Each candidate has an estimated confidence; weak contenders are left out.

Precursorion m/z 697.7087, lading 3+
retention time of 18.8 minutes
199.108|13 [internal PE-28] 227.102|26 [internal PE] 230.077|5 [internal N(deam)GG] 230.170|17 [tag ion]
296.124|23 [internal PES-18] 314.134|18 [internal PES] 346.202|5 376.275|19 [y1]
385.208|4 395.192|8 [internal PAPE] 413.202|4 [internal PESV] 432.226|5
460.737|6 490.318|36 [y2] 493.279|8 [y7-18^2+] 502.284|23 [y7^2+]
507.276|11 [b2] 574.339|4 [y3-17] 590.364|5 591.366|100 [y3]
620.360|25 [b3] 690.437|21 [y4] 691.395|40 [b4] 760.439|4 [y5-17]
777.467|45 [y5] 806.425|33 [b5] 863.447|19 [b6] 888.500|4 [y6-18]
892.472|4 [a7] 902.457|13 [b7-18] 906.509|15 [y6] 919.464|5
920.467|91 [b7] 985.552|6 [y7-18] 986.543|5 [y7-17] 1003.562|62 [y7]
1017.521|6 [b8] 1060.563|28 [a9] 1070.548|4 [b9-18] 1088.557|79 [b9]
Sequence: (tmt)-YNLAN(deam)GGPAPESVTNK(tmt) (99%)
Molecular formula: C86[13C]8H149N21[15N]2O30 | Share of listed intensity explained: 97% | Bond coverage: 14 of 15 | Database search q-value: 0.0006 | Taxon: Chaetomium thermophilum | Residues whose order the peaks leave open: Y1-N2

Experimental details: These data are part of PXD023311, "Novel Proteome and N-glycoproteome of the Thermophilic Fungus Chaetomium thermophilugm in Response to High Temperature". Organism: Thermochaetoides thermophila. The sample: strain: CGMCC 3.17990; material: mycelium; medium: CCM medium; time: 3 days growth; temperature: 30, 50 and 55 °C mixed in one TMT set; fraction: 15. Proteolysis was carried out with trypsin. MS2 spectra: HCD, acquired on Q Exactive Plus.